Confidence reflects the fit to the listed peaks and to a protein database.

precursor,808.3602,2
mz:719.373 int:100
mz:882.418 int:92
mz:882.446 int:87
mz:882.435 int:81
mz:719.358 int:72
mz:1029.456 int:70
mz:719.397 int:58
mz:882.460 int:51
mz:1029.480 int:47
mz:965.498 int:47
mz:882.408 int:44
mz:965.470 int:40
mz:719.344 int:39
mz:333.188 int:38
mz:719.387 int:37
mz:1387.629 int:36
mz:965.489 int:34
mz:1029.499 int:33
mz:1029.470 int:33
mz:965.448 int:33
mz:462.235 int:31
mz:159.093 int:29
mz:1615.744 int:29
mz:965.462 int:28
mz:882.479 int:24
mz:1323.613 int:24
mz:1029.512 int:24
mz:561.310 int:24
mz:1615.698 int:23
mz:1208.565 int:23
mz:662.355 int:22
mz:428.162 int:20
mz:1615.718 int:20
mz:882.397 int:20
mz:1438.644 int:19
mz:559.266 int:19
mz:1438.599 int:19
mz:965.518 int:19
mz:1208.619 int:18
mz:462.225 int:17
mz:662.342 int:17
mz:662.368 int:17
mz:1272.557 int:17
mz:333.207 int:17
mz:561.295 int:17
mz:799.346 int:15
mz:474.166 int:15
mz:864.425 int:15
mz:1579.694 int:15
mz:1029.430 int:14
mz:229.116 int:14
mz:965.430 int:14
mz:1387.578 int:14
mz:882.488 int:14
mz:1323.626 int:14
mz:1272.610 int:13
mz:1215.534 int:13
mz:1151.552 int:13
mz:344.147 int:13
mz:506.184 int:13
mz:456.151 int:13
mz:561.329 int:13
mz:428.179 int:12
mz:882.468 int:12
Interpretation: IDDGWM(+15.99)YGTVERTG
Assignment confidence: very strong, 99%
Mods: oxidation on M6; Calculated mass: 1614.6984 Da; Precursor error: +4.6 ppm; Cleavages seen: 10 of 13; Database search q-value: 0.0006; Protein's organism: Homo sapiens; Neutral mass: 1614.706 Da; Residues the ladder does not order: I1-D2, R12-G14
Labelled peaks:
333.188 → y3
462.235 → y4
561.295 → y5
662.342 → y6
719.373 → y7
882.435 → y8
1029.470 → y9
1215.534 → y10
1272.557 → y11
1387.578 → y12
229.116 → b2
344.147 → b3
864.425 → y8-H2O
965.462 → y9-CH4SO
1208.565 → y11-CH4SO
799.346 → prec-H2O++
1615.698 → prec
159.093 → imm W

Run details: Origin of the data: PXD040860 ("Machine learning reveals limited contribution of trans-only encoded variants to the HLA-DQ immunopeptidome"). Sample species: Homo sapiens. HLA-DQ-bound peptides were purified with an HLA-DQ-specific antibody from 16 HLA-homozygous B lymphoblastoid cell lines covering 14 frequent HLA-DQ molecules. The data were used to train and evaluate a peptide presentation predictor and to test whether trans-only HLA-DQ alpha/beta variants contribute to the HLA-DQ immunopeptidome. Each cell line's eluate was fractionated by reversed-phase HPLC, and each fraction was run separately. Sample conditions: run type: fraction series; strain: IHW09090; material: HLA-homozygous B lymphoblastoid cells; medium: RPMI with 15% fetal bovine serum and sodium pyruvate; extract: HLA-DQ-bound peptides (SPVL3 antibody affinity eluate); fraction: RP-HPLC fraction 22. No protease step here; the peptides were measured undigested. Instrument of acquisition: TripleTOF 5600.